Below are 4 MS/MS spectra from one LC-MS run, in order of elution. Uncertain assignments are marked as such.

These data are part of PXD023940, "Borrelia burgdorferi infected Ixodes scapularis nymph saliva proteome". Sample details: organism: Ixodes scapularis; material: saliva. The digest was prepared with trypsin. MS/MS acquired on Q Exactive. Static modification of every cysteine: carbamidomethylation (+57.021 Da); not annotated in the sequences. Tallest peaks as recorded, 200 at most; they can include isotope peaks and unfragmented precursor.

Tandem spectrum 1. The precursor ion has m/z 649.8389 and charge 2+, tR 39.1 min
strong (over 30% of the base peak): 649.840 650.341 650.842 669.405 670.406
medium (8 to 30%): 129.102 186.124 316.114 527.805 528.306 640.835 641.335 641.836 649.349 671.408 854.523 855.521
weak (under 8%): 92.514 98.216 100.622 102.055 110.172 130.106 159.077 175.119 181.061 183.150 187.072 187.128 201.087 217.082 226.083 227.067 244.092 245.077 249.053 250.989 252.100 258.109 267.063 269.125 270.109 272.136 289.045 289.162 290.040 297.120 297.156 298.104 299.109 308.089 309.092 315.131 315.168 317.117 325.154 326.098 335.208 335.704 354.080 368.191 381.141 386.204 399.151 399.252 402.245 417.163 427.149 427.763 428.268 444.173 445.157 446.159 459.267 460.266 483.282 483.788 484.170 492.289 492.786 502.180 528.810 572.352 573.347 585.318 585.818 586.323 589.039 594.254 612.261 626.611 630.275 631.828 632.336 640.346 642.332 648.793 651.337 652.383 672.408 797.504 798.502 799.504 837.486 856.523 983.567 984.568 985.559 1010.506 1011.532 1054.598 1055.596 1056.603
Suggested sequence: no confident match
A peptide near this m/z would explain some peaks: ENAEGKPLGINR (2+, m/z 649.35): y(1) at 175.119; b(2) at 244.092; y(2) at 289.162; b(3) at 315.131; y(3) at 402.245; b(4) at 444.173; y(4) at 459.267; y(5) at 572.352; y(6) at 669.405; y(7) at 797.504; y(8) at 854.523; y(9) at 983.567; y(10) at 1054.598

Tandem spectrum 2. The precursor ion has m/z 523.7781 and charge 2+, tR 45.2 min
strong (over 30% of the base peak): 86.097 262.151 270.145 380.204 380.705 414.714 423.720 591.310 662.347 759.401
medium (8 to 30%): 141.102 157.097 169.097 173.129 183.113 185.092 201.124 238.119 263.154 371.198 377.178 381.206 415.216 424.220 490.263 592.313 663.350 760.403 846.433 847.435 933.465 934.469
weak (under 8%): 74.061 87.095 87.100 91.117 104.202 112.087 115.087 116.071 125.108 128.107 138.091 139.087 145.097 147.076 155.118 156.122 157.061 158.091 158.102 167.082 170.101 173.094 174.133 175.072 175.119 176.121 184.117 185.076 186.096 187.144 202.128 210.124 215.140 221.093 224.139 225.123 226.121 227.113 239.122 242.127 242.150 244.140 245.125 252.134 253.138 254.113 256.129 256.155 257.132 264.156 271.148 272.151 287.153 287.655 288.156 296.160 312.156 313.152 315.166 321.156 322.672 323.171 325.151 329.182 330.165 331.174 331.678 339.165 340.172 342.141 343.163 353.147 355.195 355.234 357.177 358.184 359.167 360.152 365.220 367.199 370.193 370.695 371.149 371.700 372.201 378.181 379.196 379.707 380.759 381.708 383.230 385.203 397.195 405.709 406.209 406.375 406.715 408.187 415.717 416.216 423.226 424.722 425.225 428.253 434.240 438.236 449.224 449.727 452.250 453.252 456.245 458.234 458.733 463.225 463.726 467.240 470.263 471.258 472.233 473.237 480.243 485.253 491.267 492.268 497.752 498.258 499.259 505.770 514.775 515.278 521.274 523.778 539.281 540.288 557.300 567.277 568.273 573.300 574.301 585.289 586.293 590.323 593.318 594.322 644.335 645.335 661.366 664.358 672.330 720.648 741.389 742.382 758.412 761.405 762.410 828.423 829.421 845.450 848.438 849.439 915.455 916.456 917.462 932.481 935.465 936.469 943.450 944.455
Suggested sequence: not identified

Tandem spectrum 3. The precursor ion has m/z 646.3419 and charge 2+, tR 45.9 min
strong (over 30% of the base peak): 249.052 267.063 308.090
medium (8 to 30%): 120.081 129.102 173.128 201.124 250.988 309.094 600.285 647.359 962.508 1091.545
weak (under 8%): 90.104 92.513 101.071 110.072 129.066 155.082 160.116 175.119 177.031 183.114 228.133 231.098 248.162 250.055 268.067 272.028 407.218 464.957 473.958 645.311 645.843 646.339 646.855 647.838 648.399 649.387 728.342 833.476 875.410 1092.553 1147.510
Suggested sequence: VTEENASLTVTK [strong, 90%]
Peak identities: y(2) at 248.162; y(6) at 648.399; y(8) at 833.476; y(9) at 962.508; y(10) at 1091.545; b(2) at 201.124; y(1)-H2O at 129.102; b(2)-H2O at 183.114; a(2) at 173.128; prec²⁺ at 646.339; y(10) iso1 at 1092.553

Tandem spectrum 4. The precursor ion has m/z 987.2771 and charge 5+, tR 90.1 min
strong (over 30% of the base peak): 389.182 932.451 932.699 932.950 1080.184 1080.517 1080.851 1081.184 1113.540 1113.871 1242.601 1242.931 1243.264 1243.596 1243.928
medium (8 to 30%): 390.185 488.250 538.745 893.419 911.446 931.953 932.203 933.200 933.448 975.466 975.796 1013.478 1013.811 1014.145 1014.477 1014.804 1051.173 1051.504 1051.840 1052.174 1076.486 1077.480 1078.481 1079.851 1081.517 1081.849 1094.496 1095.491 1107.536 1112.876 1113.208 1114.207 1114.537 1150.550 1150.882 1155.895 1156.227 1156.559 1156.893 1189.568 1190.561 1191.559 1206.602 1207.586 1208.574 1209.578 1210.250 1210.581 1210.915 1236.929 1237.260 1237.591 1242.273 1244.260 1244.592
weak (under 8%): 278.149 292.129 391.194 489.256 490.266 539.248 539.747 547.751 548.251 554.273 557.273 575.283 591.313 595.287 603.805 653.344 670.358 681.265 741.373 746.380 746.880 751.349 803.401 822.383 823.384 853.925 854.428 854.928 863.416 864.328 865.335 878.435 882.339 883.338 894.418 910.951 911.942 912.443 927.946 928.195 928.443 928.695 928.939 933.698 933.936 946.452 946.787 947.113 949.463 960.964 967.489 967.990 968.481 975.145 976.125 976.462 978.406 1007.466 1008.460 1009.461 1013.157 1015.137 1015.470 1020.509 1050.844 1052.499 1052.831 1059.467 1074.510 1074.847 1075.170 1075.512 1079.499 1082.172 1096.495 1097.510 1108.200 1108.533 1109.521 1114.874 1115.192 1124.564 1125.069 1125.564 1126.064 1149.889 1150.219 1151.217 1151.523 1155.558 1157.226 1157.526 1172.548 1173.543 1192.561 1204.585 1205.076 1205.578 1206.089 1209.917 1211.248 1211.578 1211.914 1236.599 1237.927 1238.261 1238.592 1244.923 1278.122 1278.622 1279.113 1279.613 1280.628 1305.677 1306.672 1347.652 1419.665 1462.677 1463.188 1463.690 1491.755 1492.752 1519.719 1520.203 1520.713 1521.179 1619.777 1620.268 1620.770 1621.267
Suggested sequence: no reliable match